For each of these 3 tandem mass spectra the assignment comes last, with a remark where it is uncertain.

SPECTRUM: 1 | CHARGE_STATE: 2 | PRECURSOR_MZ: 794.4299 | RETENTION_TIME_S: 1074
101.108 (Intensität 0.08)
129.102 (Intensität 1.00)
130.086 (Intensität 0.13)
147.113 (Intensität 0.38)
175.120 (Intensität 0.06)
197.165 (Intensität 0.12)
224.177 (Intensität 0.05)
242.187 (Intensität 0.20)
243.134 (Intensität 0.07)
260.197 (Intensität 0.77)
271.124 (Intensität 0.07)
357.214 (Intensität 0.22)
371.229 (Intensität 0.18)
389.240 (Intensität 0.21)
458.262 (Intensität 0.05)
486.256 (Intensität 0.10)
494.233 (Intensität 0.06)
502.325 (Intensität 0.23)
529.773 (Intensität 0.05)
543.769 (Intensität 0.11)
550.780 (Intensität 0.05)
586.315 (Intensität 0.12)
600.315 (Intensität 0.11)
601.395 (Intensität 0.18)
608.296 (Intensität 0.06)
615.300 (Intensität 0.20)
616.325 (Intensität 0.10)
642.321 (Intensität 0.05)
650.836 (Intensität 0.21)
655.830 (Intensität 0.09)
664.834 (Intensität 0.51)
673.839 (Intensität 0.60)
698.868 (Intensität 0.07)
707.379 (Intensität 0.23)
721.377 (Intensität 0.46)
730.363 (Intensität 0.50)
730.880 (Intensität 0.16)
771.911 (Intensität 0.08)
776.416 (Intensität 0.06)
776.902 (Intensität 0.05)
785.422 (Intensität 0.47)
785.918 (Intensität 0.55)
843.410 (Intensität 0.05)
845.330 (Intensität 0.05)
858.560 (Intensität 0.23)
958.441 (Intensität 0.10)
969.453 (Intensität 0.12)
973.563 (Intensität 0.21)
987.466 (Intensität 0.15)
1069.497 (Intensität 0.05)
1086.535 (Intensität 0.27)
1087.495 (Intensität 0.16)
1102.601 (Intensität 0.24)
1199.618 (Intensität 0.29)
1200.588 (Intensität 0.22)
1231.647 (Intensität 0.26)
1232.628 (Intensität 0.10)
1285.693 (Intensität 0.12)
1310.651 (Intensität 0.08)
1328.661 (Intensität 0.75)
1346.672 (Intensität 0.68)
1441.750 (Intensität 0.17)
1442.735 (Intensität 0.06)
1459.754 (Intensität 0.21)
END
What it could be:
  KIDEEDKEVLEIK	tentative
  KIDEEDKEVLELK	tentative
The I/L forms fit the peaks equally well.
Identified fragments for the first candidate: 101.108 [a(1)] | 129.102 [y(1)-H2O] | 130.086 [y(1)-NH3] | 147.113 [y(1)] | 224.177 [b(2)-H2O] | 242.187 [b(2)] | 243.134 [internal LE] | 260.197 [y(2)] | 357.214 [b(3)] | 371.229 [y(3)-H2O] | 389.240 [y(3)] | 458.262 [a(4)] | 486.256 [b(4)] | 494.233 [b(8)++] | 502.325 [y(4)] | 543.769 [b(9)++] | 600.315 [b(10)++] | 601.395 [y(5)] | 615.300 [b(5)] | 616.325 [y(10)++] | 655.830 [b(11)-H2O++] | 664.834 [b(11)++] | 673.839 [y(11)++] | 721.377 [b(12)++] | 785.422 [precursor-H2O++] | 785.918 [precursor-NH3++] | 969.453 [b(8)-H2O] | 973.563 [y(8)] | 987.466 [b(8)] | 1086.535 [b(9)] | 1102.601 [y(9)] | 1199.618 [b(10)] | 1231.647 [y(10)] | 1310.651 [b(11)-H2O] | 1328.661 [b(11)] | 1346.672 [y(11)] | 1441.750 [b(12)] | 1442.735 [y(12)-NH3] | 1459.754 [y(12)]

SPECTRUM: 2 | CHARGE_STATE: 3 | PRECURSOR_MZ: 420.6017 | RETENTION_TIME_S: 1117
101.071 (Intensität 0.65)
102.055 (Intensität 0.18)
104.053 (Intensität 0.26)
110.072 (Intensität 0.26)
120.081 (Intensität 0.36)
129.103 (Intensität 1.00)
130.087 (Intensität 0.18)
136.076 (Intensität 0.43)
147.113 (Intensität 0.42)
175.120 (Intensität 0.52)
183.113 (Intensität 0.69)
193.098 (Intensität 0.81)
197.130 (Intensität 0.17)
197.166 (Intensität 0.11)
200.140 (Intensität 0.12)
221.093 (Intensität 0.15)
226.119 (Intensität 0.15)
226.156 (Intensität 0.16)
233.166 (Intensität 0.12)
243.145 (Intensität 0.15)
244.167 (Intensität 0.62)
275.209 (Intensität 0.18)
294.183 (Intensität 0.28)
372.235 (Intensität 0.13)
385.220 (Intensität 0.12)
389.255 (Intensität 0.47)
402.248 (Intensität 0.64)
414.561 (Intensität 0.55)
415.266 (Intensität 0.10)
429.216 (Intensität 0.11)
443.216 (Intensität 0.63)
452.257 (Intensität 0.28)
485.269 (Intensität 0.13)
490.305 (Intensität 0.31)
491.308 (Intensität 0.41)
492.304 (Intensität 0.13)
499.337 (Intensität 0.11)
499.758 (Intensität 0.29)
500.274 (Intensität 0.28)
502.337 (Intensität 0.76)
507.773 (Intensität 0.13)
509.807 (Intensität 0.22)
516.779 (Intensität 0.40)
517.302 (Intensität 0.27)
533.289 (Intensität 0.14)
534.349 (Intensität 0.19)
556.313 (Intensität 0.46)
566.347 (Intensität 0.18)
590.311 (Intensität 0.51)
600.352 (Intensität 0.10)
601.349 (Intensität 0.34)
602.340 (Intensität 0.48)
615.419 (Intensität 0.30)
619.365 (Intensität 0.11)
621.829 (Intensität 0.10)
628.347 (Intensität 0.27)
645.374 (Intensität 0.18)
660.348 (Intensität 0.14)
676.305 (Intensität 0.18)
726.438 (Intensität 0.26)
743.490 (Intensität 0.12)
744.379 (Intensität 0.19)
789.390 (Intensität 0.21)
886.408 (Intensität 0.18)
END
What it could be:
  KLFQQLLNKK	firm
Monoisotopic mass: 1258.7761 Da
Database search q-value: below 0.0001
From protein: Conserved hypothetical archaeal protein (MMP0934, Q6LYQ4)
Protein's organism: Methanococcus maripaludis
Identified fragments: 101.071 [immonium Q] | 120.081 [immonium F] | 129.103 [y(1)-H2O] | 130.087 [y(1)-NH3] | 147.113 [y(1)] | 275.209 [y(2)] | 389.255 [b(3)] | 502.337 [y(4)] | 509.807 [y(8)++] | 566.347 [y(9)++] | 615.419 [y(5)] | 628.347 [b(5)-NH3] | 645.374 [b(5)]
Apparently also in the isolation window: KGEAVALGMGVAR (3+), giving 175.120 [y(1)] | 402.248 [y(4)] | 533.289 [y(5)] | 556.313 [b(6)] | 590.311 [y(6)]

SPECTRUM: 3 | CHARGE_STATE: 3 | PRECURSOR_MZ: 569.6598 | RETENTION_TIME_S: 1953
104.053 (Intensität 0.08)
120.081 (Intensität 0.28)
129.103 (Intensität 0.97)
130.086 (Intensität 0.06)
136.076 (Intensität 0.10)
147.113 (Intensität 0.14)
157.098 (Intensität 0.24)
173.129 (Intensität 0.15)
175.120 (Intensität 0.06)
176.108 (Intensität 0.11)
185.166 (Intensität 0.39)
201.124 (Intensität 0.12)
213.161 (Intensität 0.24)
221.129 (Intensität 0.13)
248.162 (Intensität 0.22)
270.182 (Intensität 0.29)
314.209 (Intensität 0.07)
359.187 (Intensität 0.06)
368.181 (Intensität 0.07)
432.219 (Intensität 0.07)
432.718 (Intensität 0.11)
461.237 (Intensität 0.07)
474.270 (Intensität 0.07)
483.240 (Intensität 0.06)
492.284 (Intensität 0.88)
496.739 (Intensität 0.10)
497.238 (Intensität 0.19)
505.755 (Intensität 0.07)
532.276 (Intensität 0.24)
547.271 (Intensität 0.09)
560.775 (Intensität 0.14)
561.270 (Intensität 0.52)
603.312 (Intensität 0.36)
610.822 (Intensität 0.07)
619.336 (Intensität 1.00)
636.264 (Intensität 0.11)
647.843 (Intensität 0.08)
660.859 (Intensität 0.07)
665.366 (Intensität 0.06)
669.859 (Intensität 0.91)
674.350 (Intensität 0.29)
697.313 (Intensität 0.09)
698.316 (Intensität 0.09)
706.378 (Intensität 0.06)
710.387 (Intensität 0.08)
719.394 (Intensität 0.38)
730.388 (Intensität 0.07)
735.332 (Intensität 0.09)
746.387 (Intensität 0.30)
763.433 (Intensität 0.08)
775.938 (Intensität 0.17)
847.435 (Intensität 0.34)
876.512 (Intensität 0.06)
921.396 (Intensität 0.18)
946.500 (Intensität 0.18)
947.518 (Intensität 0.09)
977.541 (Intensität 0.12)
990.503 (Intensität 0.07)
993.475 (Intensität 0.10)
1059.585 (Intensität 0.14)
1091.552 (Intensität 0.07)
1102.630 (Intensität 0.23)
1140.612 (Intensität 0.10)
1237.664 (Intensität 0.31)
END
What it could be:
  GVIVTPYTLRDPFTK	firm
Monoisotopic mass: 1705.9403 Da
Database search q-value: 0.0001
From protein: Conserved hypothetical archaeal protein (MMP0934, Q6LYQ4)
Protein's organism: Methanococcus maripaludis
Identified fragments: 120.081 [immonium F] | 129.103 [a(2)] | 130.086 [y(1)-NH3] | 136.076 [immonium Y] | 147.113 [y(1)] | 157.098 [b(2)] | 173.129 [internal VT-CO] | 185.166 [internal VI-CO] | 201.124 [internal VT] | 213.161 [internal VI] | 248.162 [y(2)] | 270.182 [b(3)] | 314.209 [internal IVT] | 474.270 [y(4)-H2O] | 492.284 [y(4)] | 610.822 [y(10)-NH3++] | 619.336 [y(10)++] | 660.859 [y(11)-H2O++] | 669.859 [y(11)++] | 710.387 [y(12)-H2O++] | 719.394 [y(12)++] | 746.387 [y(6)-NH3] | 775.938 [y(13)++] | 977.541 [y(8)] | 1140.612 [y(9)] | 1237.664 [y(10)]

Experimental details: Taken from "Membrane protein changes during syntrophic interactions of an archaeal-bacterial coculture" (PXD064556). Species listed for the study: Nitratidesulfovibrio vulgaris str. Hildenborough and Methanococcus maripaludis S2. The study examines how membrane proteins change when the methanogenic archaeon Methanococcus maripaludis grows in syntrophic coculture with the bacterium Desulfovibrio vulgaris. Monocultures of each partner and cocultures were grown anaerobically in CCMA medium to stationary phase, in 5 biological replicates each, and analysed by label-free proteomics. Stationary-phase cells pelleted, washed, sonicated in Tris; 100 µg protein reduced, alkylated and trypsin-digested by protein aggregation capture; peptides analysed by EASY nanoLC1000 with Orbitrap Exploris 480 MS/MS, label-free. Digestion: trypsin. Fragmentation: HCD; instrument: Orbitrap Exploris 480.